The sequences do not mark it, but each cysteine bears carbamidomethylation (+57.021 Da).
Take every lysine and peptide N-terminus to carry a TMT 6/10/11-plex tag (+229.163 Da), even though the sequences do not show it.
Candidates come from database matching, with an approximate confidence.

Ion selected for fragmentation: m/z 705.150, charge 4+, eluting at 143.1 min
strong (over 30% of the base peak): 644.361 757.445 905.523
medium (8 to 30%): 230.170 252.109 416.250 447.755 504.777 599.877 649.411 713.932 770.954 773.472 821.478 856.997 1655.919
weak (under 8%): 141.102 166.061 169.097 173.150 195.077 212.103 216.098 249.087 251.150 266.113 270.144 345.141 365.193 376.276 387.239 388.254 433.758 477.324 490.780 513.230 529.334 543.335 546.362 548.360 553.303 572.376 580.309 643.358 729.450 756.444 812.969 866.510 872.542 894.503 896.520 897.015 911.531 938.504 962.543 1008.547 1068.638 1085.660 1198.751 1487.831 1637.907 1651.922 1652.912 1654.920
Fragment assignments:
376.276,y1 +K
477.324,y2 +T
548.360,y3 +A
773.472,y5 +PQ
387.239,y5 2+
872.542,y6 +V
1085.660,y8 +GR
543.335,y8 2+
1198.751,y9 +I
599.877,y9 2+
649.411,y10 2+ +V
713.932,y11 2+ +E
770.954,y12 2+ +N
821.478,y13 2+ +T
856.997,y14 2+ +A
905.523,y15 2+ +P
962.543,y16 2+ +N
416.250,b1 +W
529.334,b2 +I
644.361,b3 +D
757.445,b4 +I
894.503,b5 +H
447.755,b5 2+
1008.547,b6 +N
504.777,b6 2+
553.303,b7 2+ +P
756.444,y5-NH3
1068.638,y8-NH3
812.969,y13-NH3 2+
896.520,y15-H2O 2+
897.015,y15-NH3 2+
580.309,b8-NH3 2+
388.254,a1
729.450,a4
866.510,a5
141.102,internal PA-CO
169.097,internal PA
212.103,internal NP
216.098,internal TN
251.150,internal IH
252.109,internal HN
270.144,internal PAT
345.141,internal TNE
365.193,internal IHN
513.230,internal PATNE
230.170,whole tag
Putative peptide: WIDIHNPATNEVIGRVPQATK
Chance of being right: 0.99
Mods: only the fixed ones
Share of listed intensity explained: 90%
Organism: Homo sapiens
Neutral mass: 2816.571 Da

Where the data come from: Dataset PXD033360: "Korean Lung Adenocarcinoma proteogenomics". The sample analysed here came from Homo sapiens. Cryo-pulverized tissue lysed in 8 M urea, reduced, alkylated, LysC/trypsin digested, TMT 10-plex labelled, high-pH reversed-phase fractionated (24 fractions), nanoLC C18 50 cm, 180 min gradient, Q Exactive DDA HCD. Sample details: material: lung tissue; clinical group: never-smoker lung adenocarcinoma without EGFR or ALK alteration; extract: tryptic peptides, high-pH reversed-phase fraction, global proteome; fraction: 10. The protease here was trypsin. Fragmentation by HCD; spectra measured on Q Exactive.